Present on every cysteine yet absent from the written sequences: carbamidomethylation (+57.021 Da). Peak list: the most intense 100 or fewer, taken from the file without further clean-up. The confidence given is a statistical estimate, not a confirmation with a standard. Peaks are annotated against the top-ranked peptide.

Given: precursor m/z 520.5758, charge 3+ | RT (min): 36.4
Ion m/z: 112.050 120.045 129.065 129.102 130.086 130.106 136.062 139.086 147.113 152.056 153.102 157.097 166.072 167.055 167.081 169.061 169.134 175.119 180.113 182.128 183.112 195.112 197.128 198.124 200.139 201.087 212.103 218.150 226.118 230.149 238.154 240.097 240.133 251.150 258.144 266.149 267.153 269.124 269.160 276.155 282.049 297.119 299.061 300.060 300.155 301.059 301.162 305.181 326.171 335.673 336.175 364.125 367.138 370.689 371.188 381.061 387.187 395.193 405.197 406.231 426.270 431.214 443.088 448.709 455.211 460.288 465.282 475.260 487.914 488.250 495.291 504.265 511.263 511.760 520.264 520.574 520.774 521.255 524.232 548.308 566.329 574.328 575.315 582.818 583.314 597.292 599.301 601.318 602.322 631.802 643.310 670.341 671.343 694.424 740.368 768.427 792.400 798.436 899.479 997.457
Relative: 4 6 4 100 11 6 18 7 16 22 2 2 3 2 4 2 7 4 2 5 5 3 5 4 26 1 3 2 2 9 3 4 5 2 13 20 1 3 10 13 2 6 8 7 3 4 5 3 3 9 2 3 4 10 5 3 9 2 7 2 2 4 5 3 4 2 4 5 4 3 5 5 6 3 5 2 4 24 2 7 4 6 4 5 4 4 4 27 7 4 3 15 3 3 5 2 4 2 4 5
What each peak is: 147.113 [y1 +K]; 276.155 [y2 +E]; 405.197 [y3 +E]; 504.265 [y4 +V]; 601.318 [y5 +P]; 301.162 [y5^2]; 448.709 [y7^2 +KS[Phospho]]; 997.457 [y8 +T]; 597.292 [y10^2 +PV]; 200.139 [b2 +AK]; 367.138 [b3 +S[Phospho]]; 792.400 [b7]; 129.102 [y1-H2O]; 130.086 [y1-NH3]; 258.144 [y2-H2O]; 387.187 [y3-H2O]; 670.341 [y6-H3PO4]; 335.673 [y6-H3PO4^2]; 798.436 [y7-H3PO4]; 899.479 [y8-H3PO4]; 548.308 [y10-H3PO4^2]; 631.802 [y11-H3PO4^2]; 182.128 [b2-H2O]; 183.112 [b2-NH3]; 269.160 [b3-H3PO4]; 465.282 [b5-H3PO4]; 566.329 [b6-H3PO4]; 694.424 [b7-H3PO4]; 431.214 [b8-H3PO4^2]; 487.914 [precursor-H3PO4^3]; 520.574 [precursor^3]; 326.171 [int. PVE]; 364.125 [int. S[Phospho]PV]; 426.270 [int. PVTK]; 455.211 [int. PVEE]; 130.106 [y1-H2O iso1]; 336.175 [y6-H3PO4^2 iso1]; 488.250 [precursor-H3PO4^3 iso1]; 602.322 [y5 iso1]; 671.343 [y6-H3PO4 iso1]
Top hit: AKS[Phospho]PVTKS[Phospho]PVEEK (prob. 99%)
Mods: phosphorylation on S3 and phosphorylation on S8
Mass error: +0.7 ppm
Explained intensity: 55%
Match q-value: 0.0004
Precursor neutral mass: 1558.706 Da

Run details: The study covers Macaca mulatta and Rattus norvegicus. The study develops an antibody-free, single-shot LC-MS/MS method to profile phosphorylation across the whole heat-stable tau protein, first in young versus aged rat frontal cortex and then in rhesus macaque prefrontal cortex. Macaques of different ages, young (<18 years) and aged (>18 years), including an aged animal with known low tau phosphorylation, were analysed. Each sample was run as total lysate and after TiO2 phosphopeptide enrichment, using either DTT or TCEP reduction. Conditions of this sample: material: dorsolateral prefrontal cortex; time: 19.5 years of age; age group: aged, low tau phosphorylation; extract: heat-stable fraction, TiO2 phosphopeptide enrichment. enzyme=trypsin. Acquired on Q Exactive.